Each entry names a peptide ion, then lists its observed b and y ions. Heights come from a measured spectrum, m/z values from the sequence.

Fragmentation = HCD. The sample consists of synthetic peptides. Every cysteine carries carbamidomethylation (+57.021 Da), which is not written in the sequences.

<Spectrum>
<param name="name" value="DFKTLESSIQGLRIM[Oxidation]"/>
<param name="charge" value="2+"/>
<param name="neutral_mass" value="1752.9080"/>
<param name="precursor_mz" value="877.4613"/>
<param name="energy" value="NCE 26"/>
<mz>279.137 391.198 435.238 492.245 605.329 733.403 734.372 738.396 746.414 794.938 819.948 846.487 933.519 1020.551 1149.593 1262.677 1363.725</mz>
<intensity>16.7 33.3 50.0 33.3 83.3 50.0 50.0 16.7 66.7 33.3 100.0 16.7 33.3 83.3 66.7 33.3 33.3</intensity>
<label>"y2" "b3" "y3" "b4" "b5" "y6" "b6" "b13++" "y13++" "b14++" "y14++" "y7" "y8" "y9" "y10" "y11" "y12"</label>
</Spectrum>

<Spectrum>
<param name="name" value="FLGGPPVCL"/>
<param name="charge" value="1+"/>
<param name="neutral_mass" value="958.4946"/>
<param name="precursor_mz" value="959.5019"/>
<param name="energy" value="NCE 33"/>
<mz>261.160 292.133 318.181 375.203 488.254 569.308 585.307 642.328 668.377 699.349 828.407</mz>
<intensity>3.0 16.0 1.0 4.0 15.0 4.0 100.0 5.0 7.0 2.0 3.0</intensity>
<label>"b2" "y2" "b3" "b4" "y4" "b6" "y5" "y6" "b7" "y7" "b8"</label>
</Spectrum>

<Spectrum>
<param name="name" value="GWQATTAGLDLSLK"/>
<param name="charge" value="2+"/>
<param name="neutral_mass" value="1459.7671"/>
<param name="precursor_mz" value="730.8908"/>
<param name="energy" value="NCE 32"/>
<mz>147.113 244.108 260.197 347.229 372.167 443.204 460.313 544.251 575.340 645.299 688.424 702.380 716.336 745.445 816.483 886.442 917.530 1018.578 1089.615 1217.674</mz>
<intensity>21.0 100.0 13.0 29.0 56.0 24.0 56.0 7.0 29.0 1.0 10.0 3.0 2.0 80.0 58.0 3.0 67.0 90.0 93.0 15.0</intensity>
<label>"y1" "b2" "y2" "y3" "b3" "b4" "y4" "b5" "y5" "b6" "y6" "y13++" "b7" "y7" "y8" "b9" "y9" "y10" "y11" "y12"</label>
</Spectrum>

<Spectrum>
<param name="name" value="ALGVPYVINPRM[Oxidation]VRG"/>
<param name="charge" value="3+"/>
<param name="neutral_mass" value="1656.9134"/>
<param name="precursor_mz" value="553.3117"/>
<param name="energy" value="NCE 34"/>
<mz>185.128 242.150 341.218 479.766 529.300 610.832 659.358 708.893 737.403</mz>
<intensity>28.6 41.6 5.2 2.6 6.5 9.1 100.0 2.6 23.4</intensity>
<label>"b2" "b3" "b4" "y8++" "y9++" "y10++" "y11++" "y12++" "y13++"</label>
</Spectrum>

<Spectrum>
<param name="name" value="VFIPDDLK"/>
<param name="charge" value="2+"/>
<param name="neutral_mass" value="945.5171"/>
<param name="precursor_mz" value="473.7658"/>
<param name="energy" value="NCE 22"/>
<mz>247.144 260.197 350.697 360.228 375.224 424.232 587.304 700.388 847.456</mz>
<intensity>86.0 6.0 8.0 13.0 2.0 1.0 100.0 70.0 18.0</intensity>
<label>"b2" "y2" "y6++" "b3" "y3" "y7++" "y5" "y6" "y7"</label>
</Spectrum>

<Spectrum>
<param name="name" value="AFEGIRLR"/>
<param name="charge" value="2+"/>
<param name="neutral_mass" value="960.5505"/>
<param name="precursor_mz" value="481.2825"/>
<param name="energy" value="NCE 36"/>
<mz>175.119 219.113 279.198 288.203 307.708 348.155 372.230 405.177 444.304 445.764 614.410 674.362 743.452 787.446 890.521</mz>
<intensity>66.7 62.6 4.0 24.0 100.0 1.3 20.0 6.7 5.3 48.0 24.0 32.0 28.0 4.0 4.0</intensity>
<label>"y1" "b2" "y4++" "y2" "y5++" "b3" "y6++" "b4" "y3" "y7++" "y5" "b6" "y6" "b7" "y7"</label>
</Spectrum>

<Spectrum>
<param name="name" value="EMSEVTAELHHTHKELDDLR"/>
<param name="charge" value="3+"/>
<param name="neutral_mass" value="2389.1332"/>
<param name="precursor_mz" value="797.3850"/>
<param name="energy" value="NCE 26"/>
<mz>261.090 288.203 403.230 477.165 632.326 700.855 757.397 821.918 857.437 907.961 957.495 1022.016 1051.976 1065.532</mz>
<intensity>17.7 88.2 5.9 11.8 11.8 17.7 17.7 17.7 35.3 100.0 47.1 11.8 52.9 70.6</intensity>
<label>"b2" "y2" "y3" "b4" "y10++" "y11++" "y12++" "y13++" "y14++" "y15++" "y16++" "y17++" "b18++" "y18++"</label>
</Spectrum>

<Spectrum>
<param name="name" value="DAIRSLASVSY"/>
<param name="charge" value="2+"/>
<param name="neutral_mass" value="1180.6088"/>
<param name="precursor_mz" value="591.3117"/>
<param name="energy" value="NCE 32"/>
<mz>182.081 187.071 269.113 300.155 364.208 368.182 407.725 456.257 500.775 543.289 656.373 727.410 814.442 882.468 913.510 995.552 1000.542</mz>
<intensity>83.0 3.0 100.0 1.0 2.0 2.0 3.0 5.0 7.0 4.0 13.0 34.0 74.0 3.0 75.0 1.0 29.0</intensity>
<label>"y1" "b2" "y2" "b3" "b7++" "y3" "b8++" "b4" "b10++" "b5" "b6" "b7" "b8" "y8" "b9" "y9" "b10"</label>
</Spectrum>

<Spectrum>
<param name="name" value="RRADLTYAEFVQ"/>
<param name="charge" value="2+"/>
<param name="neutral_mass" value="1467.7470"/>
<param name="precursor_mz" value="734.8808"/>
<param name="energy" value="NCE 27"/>
<mz>147.076 246.145 313.210 357.206 384.247 393.213 438.738 474.257 499.274 522.256 538.778 593.293 612.312 661.846 756.356 857.404 876.469 947.506 970.488 1076.548 1223.617 1322.685</mz>
<intensity>25.0 14.0 4.0 1.0 1.0 4.0 3.0 8.0 39.0 2.0 65.0 2.0 77.0 100.0 1.0 1.0 3.0 3.0 7.0 5.0 6.0 7.0</intensity>
<label>"y1" "y2" "b2" "b6++" "b3" "y3" "b7++" "b8++" "b4" "y4" "b9++" "y5" "b10++" "b11++" "y6" "y7" "b7" "b8" "y8" "b9" "b10" "b11"</label>
</Spectrum>

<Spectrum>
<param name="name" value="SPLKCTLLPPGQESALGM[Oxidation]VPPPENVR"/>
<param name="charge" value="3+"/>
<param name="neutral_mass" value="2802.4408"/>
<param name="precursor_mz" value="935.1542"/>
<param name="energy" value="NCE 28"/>
<mz>175.119 298.176 356.193 388.230 404.719 426.271 614.326 711.378 754.893 790.411 800.433 808.431 875.464 897.446 907.500 913.518 945.973 948.982 1010.570 1054.535 1111.556 1164.645 1224.641 1295.678 1382.710 1579.815</mz>
<intensity>2.0 1.0 10.0 3.0 24.0 2.0 6.0 13.0 1.0 3.0 6.0 100.0 2.0 2.0 9.0 44.0 35.0 2.0 3.0 4.0 15.0 1.0 3.0 1.0 2.0 1.0</intensity>
<label>"y1" "b3" "y6++" "y3" "y7++" "b4" "y5" "y6" "b14++" "b15++" "b7" "y7" "b17++" "y17++" "y8" "b8" "y18++" "b18++" "b9" "y9" "y10" "b11" "y11" "y12" "y13" "b15"</label>
</Spectrum>

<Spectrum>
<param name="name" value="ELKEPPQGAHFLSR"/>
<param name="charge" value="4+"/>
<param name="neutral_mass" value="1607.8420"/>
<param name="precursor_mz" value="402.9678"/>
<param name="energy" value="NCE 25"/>
<mz>175.119 261.655 262.151 330.185 338.182 365.703 370.533 375.235 394.214 456.246 458.243 493.940 500.271 506.770 522.303 555.296 597.324 659.362 694.377 787.421 915.480</mz>
<intensity>5.6 2.8 8.3 25.0 12.5 4.2 15.3 12.5 100.0 9.7 23.6 1.4 4.2 62.5 26.4 18.1 4.2 6.9 1.4 9.7 1.4</intensity>
<label>"y1" "y4++" "y2" "y5++" "y9+++" "y6++" "y10+++" "y3" "y7++" "y12+++" "y8++" "y13+++" "b4" "y9++" "y4" "y10++" "b5" "y5" "b6" "y7" "y8"</label>
</Spectrum>